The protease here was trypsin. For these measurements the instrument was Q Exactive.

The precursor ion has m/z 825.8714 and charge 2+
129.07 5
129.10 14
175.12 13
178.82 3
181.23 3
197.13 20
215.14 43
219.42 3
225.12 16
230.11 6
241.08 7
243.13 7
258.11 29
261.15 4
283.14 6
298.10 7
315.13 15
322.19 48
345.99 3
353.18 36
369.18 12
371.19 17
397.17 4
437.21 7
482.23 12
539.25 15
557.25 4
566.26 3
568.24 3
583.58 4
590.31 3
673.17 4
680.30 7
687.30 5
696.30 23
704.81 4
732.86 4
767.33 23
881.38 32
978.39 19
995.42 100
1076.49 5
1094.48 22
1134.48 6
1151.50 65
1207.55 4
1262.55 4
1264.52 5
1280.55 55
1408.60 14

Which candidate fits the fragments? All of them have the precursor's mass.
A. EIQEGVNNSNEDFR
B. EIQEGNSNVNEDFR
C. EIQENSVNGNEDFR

Answer: A
Matched b and y ions per candidate: 16 for A, 13 for B and 11 for C.

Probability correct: 99%
Peak assignments: 175.12 -> y1; 215.14 -> a2; 225.12 -> b2-H2O; 230.11 -> int(QE-CO); 243.13 -> b2; 258.11 -> int(QE); 315.13 -> int(QEG); 322.19 -> y2; 353.18 -> b3-H2O; 371.19 -> b3; 437.21 -> y3; 482.23 -> b4-H2O; 539.25 -> b5-H2O; 557.25 -> b5; 566.26 -> y4; 680.30 -> y5; 696.30 -> y12-NH3++; 704.81 -> y12++; 767.33 -> y6; 881.38 -> y7; 978.39 -> y8-NH3; 995.42 -> y8; 1076.49 -> y9-H2O; 1094.48 -> y9; 1134.48 -> y10-NH3; 1151.50 -> y10; 1262.55 -> y11-H2O; 1280.55 -> y11; 1408.60 -> y12